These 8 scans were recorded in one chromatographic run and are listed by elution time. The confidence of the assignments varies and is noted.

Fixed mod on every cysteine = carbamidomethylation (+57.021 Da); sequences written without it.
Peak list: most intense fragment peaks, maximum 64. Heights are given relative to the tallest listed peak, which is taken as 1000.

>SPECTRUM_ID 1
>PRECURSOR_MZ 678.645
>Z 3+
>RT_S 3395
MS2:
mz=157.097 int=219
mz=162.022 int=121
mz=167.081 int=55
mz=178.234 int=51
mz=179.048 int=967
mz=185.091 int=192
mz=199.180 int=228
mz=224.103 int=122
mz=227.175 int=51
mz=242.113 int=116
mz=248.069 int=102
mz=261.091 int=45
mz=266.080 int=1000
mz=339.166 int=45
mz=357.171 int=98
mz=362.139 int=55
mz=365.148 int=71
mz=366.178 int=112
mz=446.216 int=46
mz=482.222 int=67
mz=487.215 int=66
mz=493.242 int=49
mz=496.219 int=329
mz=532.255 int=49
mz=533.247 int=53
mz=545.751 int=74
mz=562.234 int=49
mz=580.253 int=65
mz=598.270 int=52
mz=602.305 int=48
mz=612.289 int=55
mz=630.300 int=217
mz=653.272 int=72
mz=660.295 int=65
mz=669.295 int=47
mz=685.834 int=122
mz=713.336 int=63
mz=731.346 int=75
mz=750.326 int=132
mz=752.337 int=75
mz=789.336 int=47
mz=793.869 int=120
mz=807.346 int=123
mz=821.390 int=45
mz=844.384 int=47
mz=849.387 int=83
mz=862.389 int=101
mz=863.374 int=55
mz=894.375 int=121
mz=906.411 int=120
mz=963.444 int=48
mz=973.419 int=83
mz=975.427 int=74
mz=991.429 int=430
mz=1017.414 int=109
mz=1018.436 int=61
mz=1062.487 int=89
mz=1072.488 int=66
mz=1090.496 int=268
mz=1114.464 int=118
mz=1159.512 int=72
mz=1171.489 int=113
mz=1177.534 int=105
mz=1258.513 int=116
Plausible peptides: {"SPPGENPSPQGEPPSPESSR with an M+1 precursor": "less likely, 30%"}
Fragment assignments:
a2: 157.097
b2-H2O: 167.081
b2: 185.091
b4: 339.166
y9++: 493.242
y13-NH3++: 669.295
b9: 863.374
b10-H2O: 973.419
b10: 991.429
b12-H2O: 1159.512
b12: 1177.534

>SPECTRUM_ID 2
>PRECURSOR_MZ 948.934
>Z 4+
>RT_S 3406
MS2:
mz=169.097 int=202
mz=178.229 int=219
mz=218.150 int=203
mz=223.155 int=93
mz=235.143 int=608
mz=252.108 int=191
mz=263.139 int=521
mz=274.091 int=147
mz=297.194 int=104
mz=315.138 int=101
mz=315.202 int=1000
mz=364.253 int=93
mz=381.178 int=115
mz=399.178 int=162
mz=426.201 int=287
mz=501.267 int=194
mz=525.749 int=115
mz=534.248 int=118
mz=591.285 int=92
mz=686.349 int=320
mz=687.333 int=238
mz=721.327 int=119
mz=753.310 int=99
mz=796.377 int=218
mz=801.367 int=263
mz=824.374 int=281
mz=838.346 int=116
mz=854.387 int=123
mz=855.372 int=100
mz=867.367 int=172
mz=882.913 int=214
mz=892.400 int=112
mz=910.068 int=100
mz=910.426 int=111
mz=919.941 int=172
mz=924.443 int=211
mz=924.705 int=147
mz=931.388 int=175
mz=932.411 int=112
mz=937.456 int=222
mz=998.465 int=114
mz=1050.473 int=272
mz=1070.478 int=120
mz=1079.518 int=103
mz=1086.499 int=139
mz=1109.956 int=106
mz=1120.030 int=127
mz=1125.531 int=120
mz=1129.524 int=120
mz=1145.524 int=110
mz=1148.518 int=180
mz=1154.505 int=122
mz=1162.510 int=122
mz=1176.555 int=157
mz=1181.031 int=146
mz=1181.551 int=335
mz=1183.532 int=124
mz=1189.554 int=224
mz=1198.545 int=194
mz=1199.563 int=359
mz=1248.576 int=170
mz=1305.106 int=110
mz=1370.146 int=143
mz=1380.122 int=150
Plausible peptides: {"VYYFNHITNASQWERPSGGSTVGGS[+79.9663]SKN[+0.9840]GQGEPAK with an M+1 precursor": "highly likely, 85%"}
Modified residues: phosphorylation on S25 and deamidation on N28
Theoretical neutral mass: 3790.7013 Da
Protein: Peptidyl-prolyl cis-trans isomerase NIMA-interacting 1 (Pin1, Q9QUR7)
Species: Mus musculus
Fragment assignments:
int. PA: 169.097
y2: 218.150
a2: 235.143
int. NH: 252.108
b2: 263.139
y3-H2O: 297.194
y3: 315.202
int. FNH: 399.178
b3: 426.201
y5: 501.267
y7: 686.349
a6: 796.377
y8: 801.367
b6: 824.374
b7: 937.456
b21-H2O++: 1189.554
b21++: 1198.545
y13-H3PO4: 1199.563
b24++: 1305.106

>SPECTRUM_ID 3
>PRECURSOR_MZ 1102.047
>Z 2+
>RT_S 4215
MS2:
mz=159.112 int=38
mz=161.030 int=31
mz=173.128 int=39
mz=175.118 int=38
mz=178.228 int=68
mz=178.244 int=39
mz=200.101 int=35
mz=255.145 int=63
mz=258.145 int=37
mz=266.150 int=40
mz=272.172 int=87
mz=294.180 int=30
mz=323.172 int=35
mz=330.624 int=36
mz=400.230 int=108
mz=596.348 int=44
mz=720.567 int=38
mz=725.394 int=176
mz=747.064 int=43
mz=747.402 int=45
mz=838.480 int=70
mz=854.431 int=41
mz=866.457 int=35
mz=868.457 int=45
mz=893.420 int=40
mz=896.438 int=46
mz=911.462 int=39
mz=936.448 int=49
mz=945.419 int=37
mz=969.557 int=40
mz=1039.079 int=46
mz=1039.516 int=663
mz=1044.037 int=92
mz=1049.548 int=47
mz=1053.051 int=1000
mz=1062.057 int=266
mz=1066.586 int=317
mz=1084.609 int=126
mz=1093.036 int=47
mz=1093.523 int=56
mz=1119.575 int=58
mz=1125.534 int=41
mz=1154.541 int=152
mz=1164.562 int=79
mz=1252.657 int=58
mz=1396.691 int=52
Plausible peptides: {"S[+79.9663]LLGRSLELN[+0.9840]GAGEPVEGAPR": "highly likely, 90%"}
Modified residues: phosphorylation on S1 and deamidation on N10
Theoretical neutral mass: 2202.0682 Da
Protein: Striatin-4 (Strn4, P58404)
Species: Mus musculus
Fragment assignments:
y1: 175.118
y2-NH3: 255.145
y2: 272.172
y4: 400.230
b6-H3PO4: 596.348
y7: 725.394
b8-H3PO4: 838.480
y8: 854.431
b17-H2O++: 893.420
y18-H2O++: 896.438
y9: 911.462
b8: 936.448
y11: 1039.516
b9: 1049.548
p-H3PO4++: 1053.051
b10-H3PO4: 1066.586
p-H2O++: 1093.036
p-NH3++: 1093.523
y12: 1154.541
b10: 1164.562

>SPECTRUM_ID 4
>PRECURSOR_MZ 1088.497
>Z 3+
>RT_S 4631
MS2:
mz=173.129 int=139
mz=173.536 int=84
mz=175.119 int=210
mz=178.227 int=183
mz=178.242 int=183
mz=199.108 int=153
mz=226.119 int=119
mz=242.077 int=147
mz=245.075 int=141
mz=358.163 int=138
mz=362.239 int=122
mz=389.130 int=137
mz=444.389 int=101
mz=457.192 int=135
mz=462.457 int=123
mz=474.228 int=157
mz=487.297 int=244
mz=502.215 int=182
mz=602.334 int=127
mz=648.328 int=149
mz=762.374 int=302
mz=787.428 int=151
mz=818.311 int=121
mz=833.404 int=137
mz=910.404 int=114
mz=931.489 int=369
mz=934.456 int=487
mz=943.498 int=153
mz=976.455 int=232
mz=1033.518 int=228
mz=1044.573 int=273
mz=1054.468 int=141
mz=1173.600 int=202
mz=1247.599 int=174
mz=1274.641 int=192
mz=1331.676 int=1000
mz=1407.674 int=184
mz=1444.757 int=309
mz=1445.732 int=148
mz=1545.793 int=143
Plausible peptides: {"GSDELLSGSVLSS[+79.9663]PNSNMSGMVVTANGNDSKK with an M+1 precursor": "less likely, 35%", "GSDELLSGSVLSSPNS[+79.9663]NMSGMVVTANGNDSKK with an M+1 precursor": "less likely, 10%", "GSDELLSGSVLS[+79.9663]SPNSNMSGMVVTANGNDSKK with an M+1 precursor": "less likely, 10%", "GSDELLS[+79.9663]GSVLSSPNSNMSGMVVTANGNDSKK with an M+1 precursor": "less likely, 10%"}
Too few site-determining ions to place the modification firmly.
Fragment assignments, assuming the first:
b3-H2O: 242.077
y3: 362.239
b4: 389.130
b5: 502.215
y6: 648.328
y7: 762.374
y8: 833.404
y9: 934.456
y10: 1033.518
y14: 1407.674

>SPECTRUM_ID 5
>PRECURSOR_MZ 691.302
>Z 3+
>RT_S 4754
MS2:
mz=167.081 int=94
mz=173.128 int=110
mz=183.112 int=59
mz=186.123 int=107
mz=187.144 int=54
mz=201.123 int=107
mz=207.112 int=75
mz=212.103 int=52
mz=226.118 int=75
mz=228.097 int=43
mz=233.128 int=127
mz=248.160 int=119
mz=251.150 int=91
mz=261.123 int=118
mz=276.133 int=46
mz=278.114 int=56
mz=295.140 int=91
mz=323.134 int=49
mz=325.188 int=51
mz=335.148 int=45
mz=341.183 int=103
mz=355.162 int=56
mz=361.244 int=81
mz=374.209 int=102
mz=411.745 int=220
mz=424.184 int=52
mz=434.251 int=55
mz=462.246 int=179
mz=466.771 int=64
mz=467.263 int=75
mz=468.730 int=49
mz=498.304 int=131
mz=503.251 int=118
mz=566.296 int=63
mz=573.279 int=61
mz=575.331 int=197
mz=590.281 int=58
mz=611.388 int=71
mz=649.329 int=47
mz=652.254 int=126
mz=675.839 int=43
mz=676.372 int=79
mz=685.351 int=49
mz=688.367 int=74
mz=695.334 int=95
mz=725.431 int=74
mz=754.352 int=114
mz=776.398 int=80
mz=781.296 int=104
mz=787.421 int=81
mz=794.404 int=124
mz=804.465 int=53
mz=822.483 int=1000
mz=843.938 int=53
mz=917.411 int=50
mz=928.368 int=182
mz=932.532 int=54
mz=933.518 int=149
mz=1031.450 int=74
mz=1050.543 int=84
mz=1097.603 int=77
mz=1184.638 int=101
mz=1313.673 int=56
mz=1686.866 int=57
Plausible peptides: {"THN[+0.9840]SALEYNIFEGMECR": "more likely than not, 65%", "THNSALEYN[+0.9840]IFEGMECR": "less likely, 15%"}
Too few site-determining ions to place the modification firmly.
Fragment assignments, assuming the first:
y2: 335.148
y5: 652.254
y6: 781.296
b8: 917.411
y7: 928.368
b9: 1031.450

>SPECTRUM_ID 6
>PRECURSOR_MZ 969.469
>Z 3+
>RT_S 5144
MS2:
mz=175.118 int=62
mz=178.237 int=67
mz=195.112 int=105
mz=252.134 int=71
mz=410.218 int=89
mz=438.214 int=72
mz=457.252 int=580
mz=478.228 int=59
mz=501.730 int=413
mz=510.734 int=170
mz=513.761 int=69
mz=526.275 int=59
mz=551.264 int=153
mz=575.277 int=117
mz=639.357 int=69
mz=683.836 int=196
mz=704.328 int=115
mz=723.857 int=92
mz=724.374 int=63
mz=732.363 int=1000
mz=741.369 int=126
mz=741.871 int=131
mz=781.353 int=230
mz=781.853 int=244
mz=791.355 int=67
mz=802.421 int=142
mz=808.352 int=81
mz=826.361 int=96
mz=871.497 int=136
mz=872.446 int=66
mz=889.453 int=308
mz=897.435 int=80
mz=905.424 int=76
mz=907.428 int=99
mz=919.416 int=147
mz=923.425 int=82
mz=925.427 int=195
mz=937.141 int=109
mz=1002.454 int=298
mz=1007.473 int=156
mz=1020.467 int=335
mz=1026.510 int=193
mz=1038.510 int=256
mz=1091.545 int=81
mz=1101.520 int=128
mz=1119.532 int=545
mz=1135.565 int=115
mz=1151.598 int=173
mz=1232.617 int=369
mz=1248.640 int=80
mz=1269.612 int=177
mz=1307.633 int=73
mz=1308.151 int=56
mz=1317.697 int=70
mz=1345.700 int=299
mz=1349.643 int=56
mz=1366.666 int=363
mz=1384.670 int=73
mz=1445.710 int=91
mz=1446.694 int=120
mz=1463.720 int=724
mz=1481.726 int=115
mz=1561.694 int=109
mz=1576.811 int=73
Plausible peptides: {"PPPPGEESQTVILPPGWHSYLS[+79.9663]PQGR": "almost certain, 99%"}
Modified residues: phosphorylation on S22
Theoretical neutral mass: 2905.3800 Da
Protein: Growth arrest-specific protein 7 (Gas7, Q60780)
Species: Mus musculus
Fragment assignments:
y1: 175.118
b2: 195.112
int. PPG: 252.134
int. PPGW: 438.214
y4: 457.252
int. PPPGE: 478.228
y9-H3PO4++: 513.761
y5-H3PO4: 526.275
b6: 575.277
y6-H3PO4: 639.357
y12-H3PO4++: 683.836
b7: 704.328
y13-H3PO4++: 732.363
y13++: 781.353
y13++ 13C: 781.853
b8: 791.355
y7-H3PO4: 802.421
y8-H3PO4: 889.453
b9: 919.416
b10-H2O: 1002.454
b10: 1020.467
y9-H3PO4: 1026.510
b11-H2O: 1101.520
b11: 1119.532
b12: 1232.617
y11-H3PO4: 1269.612
a13: 1317.697
b13: 1345.700
y13-H3PO4: 1463.720
y13: 1561.694
y14-H3PO4: 1576.811

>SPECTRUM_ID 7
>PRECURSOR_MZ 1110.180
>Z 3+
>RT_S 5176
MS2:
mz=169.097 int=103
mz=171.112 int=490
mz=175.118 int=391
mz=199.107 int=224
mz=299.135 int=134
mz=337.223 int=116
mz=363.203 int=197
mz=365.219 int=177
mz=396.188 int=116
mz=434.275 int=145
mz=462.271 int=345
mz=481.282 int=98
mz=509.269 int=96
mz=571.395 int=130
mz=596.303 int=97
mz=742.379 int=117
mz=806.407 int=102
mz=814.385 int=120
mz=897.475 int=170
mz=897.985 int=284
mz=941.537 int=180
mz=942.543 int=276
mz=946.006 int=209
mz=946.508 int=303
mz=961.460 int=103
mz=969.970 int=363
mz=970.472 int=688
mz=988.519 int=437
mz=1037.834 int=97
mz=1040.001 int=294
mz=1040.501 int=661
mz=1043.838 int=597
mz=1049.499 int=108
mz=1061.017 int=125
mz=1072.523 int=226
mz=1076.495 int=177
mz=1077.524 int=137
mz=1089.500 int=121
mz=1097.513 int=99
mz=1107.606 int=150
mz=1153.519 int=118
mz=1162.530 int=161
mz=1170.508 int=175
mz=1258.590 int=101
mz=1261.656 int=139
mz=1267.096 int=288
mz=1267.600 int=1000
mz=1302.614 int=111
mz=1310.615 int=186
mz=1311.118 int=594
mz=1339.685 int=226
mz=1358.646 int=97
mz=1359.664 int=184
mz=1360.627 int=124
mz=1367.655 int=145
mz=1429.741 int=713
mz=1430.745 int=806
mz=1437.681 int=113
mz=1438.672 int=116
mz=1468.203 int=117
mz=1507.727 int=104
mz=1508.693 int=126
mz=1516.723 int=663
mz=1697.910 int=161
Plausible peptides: {"TPPSNLSPIEDAS[+79.9663]PTEELRQAAEMEELHR with an M+1 precursor": "more likely than not, 70%"}
Fragment assignments:
a2: 171.112
y1: 175.118
b2: 199.107
y13++: 806.407
y6: 814.385
y16-NH3++: 961.460
y16++: 969.970
y16++ 13C: 970.472
y18-H3PO4++: 1040.001
y18-H3PO4++ 13C: 1040.501
y19-H3PO4++: 1097.513
y22-H3PO4++: 1267.096
y22-H3PO4++ 13C: 1267.600
y23-H3PO4++: 1310.615
y23-H3PO4++ 13C: 1311.118
b27++: 1508.693

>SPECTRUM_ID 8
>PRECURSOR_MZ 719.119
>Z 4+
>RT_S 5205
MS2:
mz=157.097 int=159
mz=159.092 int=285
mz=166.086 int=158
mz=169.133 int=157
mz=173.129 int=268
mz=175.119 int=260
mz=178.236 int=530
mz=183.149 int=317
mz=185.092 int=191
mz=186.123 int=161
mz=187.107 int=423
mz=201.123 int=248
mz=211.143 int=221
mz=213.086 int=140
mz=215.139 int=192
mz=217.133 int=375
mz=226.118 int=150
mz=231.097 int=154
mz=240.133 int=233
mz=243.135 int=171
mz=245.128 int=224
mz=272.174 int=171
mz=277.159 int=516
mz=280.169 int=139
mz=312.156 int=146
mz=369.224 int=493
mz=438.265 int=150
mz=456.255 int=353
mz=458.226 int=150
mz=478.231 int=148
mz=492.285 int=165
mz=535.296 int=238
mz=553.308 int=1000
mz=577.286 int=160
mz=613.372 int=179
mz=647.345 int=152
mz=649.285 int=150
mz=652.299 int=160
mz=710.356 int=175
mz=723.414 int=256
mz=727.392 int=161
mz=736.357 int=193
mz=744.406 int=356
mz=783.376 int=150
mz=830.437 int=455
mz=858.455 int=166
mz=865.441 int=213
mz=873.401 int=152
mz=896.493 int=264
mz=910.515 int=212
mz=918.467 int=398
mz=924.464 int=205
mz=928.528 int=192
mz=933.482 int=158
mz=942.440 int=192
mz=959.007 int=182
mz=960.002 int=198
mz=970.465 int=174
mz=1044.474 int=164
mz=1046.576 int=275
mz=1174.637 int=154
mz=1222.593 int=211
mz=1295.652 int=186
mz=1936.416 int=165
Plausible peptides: {"KVSIANMLAWSS[+79.9663]ESIKKPMIVTSDR with an M+2 precursor": "about even, 40%", "KVSIANMLAWSSES[+79.9663]IKKPMIVTSDR with an M+2 precursor": "less likely, 30%", "KVSIANMLAWS[+79.9663]SESIKKPMIVTSDR with an M+2 precursor": "less likely, 20%"}
Too few site-determining ions to place the modification firmly.
Protein: Rho GTPase-activating protein 39 (Arhgap39, P59281)
Species: Mus musculus
Fragment assignments, assuming the first:
immonium W: 159.092
y1: 175.119
b2-NH3: 211.143
b9-NH3++: 456.255
y4: 478.231
y5: 577.286
b6: 613.372
b7-NH3: 727.392
b7: 744.406
y15-H3PO4++: 830.437
b9-H2O: 910.515
y8: 918.467
b9: 928.528
y17-H3PO4++: 959.007
y9: 1046.576
y21++: 1222.593

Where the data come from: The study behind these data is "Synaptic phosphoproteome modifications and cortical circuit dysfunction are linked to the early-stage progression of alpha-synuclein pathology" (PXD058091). Taxonomy: Mus musculus. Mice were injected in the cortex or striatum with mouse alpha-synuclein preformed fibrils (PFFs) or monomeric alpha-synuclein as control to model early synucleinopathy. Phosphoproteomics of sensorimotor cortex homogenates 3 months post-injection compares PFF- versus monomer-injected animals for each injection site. The proteins underwent trypsin digestion. The mass spectrometer used was Orbitrap Fusion Lumos, with HCD as the fragmentation method.